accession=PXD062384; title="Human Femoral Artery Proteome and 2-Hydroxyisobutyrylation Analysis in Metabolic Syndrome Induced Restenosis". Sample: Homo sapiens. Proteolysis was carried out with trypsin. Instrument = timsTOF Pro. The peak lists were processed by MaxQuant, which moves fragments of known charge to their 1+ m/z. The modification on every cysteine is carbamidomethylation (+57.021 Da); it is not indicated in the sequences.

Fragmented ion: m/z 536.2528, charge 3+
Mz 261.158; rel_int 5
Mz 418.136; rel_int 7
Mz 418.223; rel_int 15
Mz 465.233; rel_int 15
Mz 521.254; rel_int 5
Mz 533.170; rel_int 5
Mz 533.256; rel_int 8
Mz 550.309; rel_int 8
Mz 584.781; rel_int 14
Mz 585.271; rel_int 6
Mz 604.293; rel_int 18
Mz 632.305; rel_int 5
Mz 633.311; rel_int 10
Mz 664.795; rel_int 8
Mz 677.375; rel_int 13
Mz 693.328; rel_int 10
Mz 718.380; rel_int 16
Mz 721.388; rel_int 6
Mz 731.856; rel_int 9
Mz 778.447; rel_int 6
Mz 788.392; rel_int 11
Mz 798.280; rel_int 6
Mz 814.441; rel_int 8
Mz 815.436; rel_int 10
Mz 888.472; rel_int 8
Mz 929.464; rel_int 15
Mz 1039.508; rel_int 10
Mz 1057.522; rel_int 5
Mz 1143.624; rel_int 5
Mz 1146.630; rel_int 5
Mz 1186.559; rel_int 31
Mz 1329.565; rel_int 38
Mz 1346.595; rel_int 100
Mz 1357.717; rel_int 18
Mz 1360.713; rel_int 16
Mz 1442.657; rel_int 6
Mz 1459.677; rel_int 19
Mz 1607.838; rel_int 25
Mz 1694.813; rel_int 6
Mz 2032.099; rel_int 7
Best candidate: FICEQDHQNFLR (0.99)
Formula: C70H103N21O21S; Error: +0.5 ppm; Intensity explained: 55%; Bond coverage: 7 of 11; Source protein: Heat shock protein 105 kDa (HSPH1, Q92598); Species: Homo sapiens; Precursor neutral mass: 1605.737 Da; Order not fixed by the main ion series: Q8-R12
Fragment ions: 1346.60 [y10], 1329.57 [y10-NH3], 1186.56 [y9], 1459.68 [y11], 929.46 [y7], 465.23 [y7++], 584.78 [y9-H2O++], 677.38 [y5], 1039.51 [y8-H2O], 814.44 [y6], 664.80 [y10-H2O++], 1442.66 [y11-NH3], 585.27 [y9-NH3++], 1057.52 [y8], 533.17 [CEQD internal], 261.16 [b2]